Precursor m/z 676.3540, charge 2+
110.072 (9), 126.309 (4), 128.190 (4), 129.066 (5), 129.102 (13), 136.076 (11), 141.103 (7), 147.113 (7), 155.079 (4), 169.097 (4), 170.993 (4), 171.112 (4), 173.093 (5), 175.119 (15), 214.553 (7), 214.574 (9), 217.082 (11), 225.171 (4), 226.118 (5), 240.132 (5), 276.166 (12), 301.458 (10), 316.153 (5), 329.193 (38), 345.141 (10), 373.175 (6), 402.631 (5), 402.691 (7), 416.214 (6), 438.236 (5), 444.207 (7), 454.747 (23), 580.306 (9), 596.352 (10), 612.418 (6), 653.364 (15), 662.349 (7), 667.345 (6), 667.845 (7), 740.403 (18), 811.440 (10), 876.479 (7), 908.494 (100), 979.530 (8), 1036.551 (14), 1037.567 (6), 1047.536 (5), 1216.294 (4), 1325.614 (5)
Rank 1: TDVGAPASGPGIPGR
Est. probability: 0.99
Other contenders: -
Molecular formula: C57H94N18O20; Theoretical neutral mass: 1350.6892 Da; Mass error: +3.2 ppm; Share of listed intensity explained: 66%; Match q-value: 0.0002
Annotated peaks: internal GA 129.066 | internal AP-CO 141.103 | internal GP 155.079 | internal AP 169.097 | internal GI 171.112 | y1 175.119 | b2 217.082 | internal GAP 226.118 | internal APA 240.132 | b3 316.153 | y3 329.193 | b4 373.175 | a5 416.214 | b5 444.207 | y10(2+) 454.747 | y6 596.352 | y7 653.364 | precursor-H2O(2+) 667.345 | precursor-H2O(2+) 13C 667.845 | y8 740.403 | y9 811.440 | y10 908.494 | y11 979.530 | y12 1036.551

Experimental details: Species of origin: Sus scrofa domesticus. enzyme=trypsin. MS instrument: Q Exactive HF | fragmentation: HCD.